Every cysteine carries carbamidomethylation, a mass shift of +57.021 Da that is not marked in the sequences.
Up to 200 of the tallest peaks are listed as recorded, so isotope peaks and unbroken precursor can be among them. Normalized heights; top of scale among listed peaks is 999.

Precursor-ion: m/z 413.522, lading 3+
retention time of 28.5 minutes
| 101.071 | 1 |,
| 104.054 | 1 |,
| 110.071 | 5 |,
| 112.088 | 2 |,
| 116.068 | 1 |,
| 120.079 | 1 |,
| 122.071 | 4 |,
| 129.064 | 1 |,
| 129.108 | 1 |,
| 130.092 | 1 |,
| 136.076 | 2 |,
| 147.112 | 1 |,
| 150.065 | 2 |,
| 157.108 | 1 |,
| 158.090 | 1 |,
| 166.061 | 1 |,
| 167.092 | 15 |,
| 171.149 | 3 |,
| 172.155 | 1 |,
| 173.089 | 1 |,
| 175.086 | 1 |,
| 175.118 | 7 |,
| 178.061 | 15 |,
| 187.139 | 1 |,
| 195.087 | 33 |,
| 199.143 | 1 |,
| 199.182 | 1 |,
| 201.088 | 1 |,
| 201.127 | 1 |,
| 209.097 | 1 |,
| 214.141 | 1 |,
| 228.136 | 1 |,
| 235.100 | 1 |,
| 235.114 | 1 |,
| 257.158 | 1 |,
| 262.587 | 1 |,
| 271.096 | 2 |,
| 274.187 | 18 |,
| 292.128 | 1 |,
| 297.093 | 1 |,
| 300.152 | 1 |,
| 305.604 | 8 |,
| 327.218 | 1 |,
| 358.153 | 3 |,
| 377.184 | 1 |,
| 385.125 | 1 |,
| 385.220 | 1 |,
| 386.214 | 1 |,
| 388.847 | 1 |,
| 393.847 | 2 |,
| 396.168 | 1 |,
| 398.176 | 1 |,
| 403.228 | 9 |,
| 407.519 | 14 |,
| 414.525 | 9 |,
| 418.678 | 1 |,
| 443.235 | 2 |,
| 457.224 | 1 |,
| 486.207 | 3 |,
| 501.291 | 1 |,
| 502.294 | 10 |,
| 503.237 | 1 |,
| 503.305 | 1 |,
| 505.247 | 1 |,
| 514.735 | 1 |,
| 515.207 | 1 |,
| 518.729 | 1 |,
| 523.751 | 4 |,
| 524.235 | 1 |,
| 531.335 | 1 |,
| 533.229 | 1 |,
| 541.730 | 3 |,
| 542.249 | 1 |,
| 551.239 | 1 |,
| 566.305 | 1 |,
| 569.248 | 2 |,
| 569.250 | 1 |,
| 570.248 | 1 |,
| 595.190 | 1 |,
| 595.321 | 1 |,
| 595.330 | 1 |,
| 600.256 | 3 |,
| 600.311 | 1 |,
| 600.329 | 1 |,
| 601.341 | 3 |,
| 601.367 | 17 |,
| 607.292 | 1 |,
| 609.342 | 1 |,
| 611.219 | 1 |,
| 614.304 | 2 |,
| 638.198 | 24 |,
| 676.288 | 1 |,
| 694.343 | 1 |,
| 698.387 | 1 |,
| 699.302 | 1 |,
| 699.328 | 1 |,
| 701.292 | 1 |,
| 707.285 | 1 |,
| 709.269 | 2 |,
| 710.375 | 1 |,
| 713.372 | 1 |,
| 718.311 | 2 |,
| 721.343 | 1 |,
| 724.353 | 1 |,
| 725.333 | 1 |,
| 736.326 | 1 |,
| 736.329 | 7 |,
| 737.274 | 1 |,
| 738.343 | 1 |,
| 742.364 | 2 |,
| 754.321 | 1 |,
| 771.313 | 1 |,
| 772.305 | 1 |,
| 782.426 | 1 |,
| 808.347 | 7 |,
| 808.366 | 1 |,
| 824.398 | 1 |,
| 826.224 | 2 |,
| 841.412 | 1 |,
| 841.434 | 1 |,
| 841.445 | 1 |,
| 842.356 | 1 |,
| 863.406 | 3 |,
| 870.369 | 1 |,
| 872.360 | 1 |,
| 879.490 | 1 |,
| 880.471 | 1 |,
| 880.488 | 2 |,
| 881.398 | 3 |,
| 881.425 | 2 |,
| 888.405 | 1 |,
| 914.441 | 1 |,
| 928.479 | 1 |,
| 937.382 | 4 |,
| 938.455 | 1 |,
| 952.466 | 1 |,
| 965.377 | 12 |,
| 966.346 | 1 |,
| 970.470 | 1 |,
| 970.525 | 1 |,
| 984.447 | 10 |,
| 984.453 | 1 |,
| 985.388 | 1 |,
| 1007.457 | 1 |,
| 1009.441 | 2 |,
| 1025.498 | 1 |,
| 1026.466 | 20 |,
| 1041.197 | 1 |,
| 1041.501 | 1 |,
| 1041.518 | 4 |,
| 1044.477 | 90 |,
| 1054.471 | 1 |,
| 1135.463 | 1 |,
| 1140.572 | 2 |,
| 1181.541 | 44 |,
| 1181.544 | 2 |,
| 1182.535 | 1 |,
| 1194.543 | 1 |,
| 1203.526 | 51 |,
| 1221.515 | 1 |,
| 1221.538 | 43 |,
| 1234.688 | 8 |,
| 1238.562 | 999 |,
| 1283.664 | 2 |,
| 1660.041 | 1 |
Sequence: not identified
Neutral mass: 1237.544 Da

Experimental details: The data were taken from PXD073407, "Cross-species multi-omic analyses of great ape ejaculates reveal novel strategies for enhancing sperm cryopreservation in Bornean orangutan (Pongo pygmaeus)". Organisms in this study: Pan troglodytes and Pongo pygmaeus. For digestion, trypsin was used. Instrument | Orbitrap Fusion.